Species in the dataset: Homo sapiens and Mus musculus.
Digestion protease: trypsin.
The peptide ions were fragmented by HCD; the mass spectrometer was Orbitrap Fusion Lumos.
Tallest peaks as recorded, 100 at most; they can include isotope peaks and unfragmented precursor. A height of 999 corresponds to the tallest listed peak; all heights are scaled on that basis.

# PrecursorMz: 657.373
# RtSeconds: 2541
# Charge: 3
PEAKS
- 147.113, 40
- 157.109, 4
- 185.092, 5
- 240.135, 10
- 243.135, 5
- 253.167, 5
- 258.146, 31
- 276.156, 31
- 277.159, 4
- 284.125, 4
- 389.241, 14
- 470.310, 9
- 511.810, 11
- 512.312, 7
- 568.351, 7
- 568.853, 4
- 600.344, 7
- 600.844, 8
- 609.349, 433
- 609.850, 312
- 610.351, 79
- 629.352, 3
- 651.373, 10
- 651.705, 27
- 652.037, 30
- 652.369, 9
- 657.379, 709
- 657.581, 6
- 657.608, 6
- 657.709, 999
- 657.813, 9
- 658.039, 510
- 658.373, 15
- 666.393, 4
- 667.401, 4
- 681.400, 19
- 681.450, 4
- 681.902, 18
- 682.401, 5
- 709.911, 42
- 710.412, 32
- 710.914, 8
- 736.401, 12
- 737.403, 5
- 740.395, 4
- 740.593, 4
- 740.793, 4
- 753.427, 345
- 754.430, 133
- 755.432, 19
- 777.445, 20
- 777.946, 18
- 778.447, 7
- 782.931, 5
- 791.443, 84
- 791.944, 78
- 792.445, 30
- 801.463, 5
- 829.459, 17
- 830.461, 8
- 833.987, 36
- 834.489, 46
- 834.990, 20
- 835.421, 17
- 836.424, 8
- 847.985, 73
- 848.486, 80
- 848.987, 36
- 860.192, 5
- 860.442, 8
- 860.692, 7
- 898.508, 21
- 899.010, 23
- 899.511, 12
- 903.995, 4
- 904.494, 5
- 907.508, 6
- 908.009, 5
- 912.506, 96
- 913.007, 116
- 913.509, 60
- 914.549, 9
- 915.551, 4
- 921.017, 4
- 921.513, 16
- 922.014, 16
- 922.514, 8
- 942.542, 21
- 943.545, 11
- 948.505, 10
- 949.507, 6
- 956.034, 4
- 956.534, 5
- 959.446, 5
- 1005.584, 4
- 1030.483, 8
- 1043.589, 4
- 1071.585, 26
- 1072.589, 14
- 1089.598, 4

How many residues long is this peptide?
Residues: 17.

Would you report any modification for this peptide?
No, nothing to report.

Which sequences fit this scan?
RLSLPADIRLPEGYLEK
Probability correct: 0.99

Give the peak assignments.
147.113 -> y1 | 243.135 -> internal-LE | 253.167 -> b2-NH3 | 258.146 -> y2-H2O | 276.156 -> y2 | 277.159 -> y2 isotope | 284.125 -> internal-PAD | 389.241 -> y3 | 470.310 -> b4 | 511.810 -> b9^2+ | 512.312 -> b9^2+ isotope | 568.351 -> b10^2+ | 568.853 -> b10^2+ isotope | 600.344 -> y10-H2O^2+ | 600.844 -> y10-H2O^2+ isotope | 609.349 -> y10^2+ | 609.850 -> y10^2+ isotope | 610.351 -> y10^2+ 2nd isotope | 651.373 -> p-H2O^3+ | 651.705 -> p-NH3^3+ | 652.037 -> p-NH3^3+ isotope | 652.369 -> p-NH3^3+ 2nd isotope | 657.379 -> p^3+ | 657.709 -> p^3+ isotope | 658.039 -> p^3+ 2nd isotope | 658.373 -> p^3+ 3rd isotope | 666.393 -> internal-PADIRL | 681.400 -> b12^2+ | 681.902 -> b12^2+ isotope | 682.401 -> b12^2+ 2nd isotope | 709.911 -> b13^2+ | 710.412 -> b13^2+ isotope | 710.914 -> b13^2+ 2nd isotope | 736.401 -> b7-NH3 | 737.403 -> b7-NH3 isotope | 753.427 -> b7 | 754.430 -> b7 isotope | 755.432 -> b7 2nd isotope | 782.931 -> b14-NH3^2+ | 791.443 -> b14^2+ | 791.944 -> b14^2+ isotope | 792.445 -> b14^2+ 2nd isotope | 835.421 -> y7 | 836.424 -> y7 isotope | 847.985 -> b15^2+ | 848.486 -> b15^2+ isotope | 848.987 -> b15^2+ 2nd isotope | 898.508 -> y16-H2O^2+ | 899.010 -> y16-H2O^2+ isotope | 899.511 -> y16-H2O^2+ 2nd isotope | 903.995 -> b16-NH3^2+ | 904.494 -> b16-NH3^2+ isotope | 907.508 -> y16^2+ | 908.009 -> y16^2+ isotope | 912.506 -> b16^2+ | 913.007 -> b16^2+ isotope | 913.509 -> b16^2+ 2nd isotope | 948.505 -> y8 | 949.507 -> y8 isotope | 1005.584 -> b9-NH3